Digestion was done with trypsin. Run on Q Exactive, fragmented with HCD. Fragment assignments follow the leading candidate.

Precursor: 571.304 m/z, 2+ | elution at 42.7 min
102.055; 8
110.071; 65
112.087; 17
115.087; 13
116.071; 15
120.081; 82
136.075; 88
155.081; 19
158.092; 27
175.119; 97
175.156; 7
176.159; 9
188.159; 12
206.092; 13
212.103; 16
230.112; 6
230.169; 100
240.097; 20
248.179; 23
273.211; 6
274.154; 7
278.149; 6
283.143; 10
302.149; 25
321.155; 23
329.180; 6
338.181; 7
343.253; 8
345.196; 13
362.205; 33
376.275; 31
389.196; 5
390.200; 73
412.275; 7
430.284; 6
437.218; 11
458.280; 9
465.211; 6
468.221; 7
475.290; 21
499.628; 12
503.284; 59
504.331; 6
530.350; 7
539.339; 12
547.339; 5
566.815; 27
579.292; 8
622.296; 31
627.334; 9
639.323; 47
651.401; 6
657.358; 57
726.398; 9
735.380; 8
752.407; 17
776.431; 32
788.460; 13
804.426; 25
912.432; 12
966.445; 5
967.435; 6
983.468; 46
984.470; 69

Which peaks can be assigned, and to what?
175.119 [y1 +R], 338.181 [y2 +Y], 639.323 [y5 +PGF], 752.407 [y6 +L], 390.200 [b1 +(+229.16)-C(+57.02)], 503.284 [b2 +L], 657.358 [b4 +PG], 804.426 [b5 +F], 158.092 [y1-NH3], 321.155 [y2-NH3], 468.221 [y3-NH3], 622.296 [y5-NH3], 735.380 [y6-NH3], 362.205 [a1], 475.290 [a2], 776.431 [a5], 155.081 [int(PG)], 302.149 [int(PGF)], 465.211 [int(PGFY)], 112.087 [imm R-NH3], 120.081 [imm F], 136.075 [imm Y], 230.169 [intact tag]

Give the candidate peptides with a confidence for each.
  (+229.16)-C(+57.02)LPGFYR (0.99)

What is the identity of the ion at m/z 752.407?
The annotation at m/z 752.407 is y6, which stands for the last 6 residues (LPGFYR), charge 1+.

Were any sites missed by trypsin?
Missed sites: 0.

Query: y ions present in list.
y1, y2, y5 and y6.

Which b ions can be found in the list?
b1, b2, b4 and b5.